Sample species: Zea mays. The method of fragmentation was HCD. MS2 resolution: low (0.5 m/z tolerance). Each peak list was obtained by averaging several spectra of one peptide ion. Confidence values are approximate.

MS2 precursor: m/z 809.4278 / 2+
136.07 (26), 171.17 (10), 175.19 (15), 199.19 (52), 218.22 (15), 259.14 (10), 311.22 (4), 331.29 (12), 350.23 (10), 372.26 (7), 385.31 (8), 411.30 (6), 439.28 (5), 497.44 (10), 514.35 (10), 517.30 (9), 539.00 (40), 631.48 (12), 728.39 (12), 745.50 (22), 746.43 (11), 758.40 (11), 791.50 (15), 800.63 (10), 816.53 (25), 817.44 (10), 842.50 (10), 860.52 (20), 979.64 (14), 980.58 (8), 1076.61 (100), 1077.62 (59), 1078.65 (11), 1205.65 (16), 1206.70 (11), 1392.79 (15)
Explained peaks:
mz,ion
218.22,y2
331.29,y3
517.30,y5
631.48,y6
745.50,y7
816.53,y8
979.64,y9
1076.61,y10
539.00,y10 2+
1205.65,y11
728.39,y7-NH3
199.19,a2
385.31,a4
514.35,a5
800.63,precursor-H2O 2+
136.07,immonium Y
746.43,y7 iso1
817.44,y8 iso1
980.58,y9 iso1
1077.62,y10 iso1
1206.70,y11 iso1
Best hit: LLGEEPYANNSVLAK, 0.99
Modified residues: none | Formula: C72H116N18O24 | Matched intensity: 75% | Stretches of unproven order: L1-E4, S11-V12, A14-K15